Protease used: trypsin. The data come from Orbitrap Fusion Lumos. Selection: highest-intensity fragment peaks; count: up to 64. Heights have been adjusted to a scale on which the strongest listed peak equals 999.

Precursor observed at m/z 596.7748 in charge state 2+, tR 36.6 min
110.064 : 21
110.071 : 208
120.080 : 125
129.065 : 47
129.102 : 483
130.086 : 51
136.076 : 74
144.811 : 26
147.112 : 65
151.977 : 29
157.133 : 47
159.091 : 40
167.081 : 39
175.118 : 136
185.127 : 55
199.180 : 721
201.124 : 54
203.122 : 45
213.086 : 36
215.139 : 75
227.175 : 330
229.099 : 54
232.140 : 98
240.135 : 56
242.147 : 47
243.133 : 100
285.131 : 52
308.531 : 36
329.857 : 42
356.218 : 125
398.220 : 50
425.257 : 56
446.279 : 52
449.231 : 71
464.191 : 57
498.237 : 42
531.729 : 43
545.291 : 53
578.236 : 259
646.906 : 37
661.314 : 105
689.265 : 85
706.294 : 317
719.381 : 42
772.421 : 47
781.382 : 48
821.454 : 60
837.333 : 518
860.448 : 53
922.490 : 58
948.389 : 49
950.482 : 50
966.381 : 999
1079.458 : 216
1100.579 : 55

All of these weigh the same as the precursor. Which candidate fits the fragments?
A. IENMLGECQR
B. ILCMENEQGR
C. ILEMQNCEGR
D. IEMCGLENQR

Option: C; peptide: ILEMQNCEGR.

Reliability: 99%
What each peak is: 175.118 y1; 199.180 a2; 215.139 int. LE-CO; 227.175 b2; 232.140 y2; 243.133 int. LE; 356.218 b3; 464.191 y4; 578.236 y5; 689.265 y6-NH3; 706.294 y6; 837.333 y7; 966.381 y8; 1079.458 y9